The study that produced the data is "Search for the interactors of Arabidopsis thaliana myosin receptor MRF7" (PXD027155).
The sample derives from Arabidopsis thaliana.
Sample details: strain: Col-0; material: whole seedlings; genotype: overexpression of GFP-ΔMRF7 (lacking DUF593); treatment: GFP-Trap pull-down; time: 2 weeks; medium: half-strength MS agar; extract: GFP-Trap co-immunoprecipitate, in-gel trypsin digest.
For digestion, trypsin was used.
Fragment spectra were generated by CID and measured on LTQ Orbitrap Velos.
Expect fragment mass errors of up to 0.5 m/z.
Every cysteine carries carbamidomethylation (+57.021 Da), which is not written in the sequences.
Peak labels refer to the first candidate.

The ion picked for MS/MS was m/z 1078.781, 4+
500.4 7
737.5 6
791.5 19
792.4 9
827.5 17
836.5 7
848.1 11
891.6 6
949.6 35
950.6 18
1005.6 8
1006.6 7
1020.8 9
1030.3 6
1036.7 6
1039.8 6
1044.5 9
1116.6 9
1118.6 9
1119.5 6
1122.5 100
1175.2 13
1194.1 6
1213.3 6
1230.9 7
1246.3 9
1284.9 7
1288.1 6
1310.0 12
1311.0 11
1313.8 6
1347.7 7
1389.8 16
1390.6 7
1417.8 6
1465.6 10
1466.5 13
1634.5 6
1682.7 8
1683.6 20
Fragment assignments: no assignments
Candidate: none found
Neutral mass: 4311.095 Da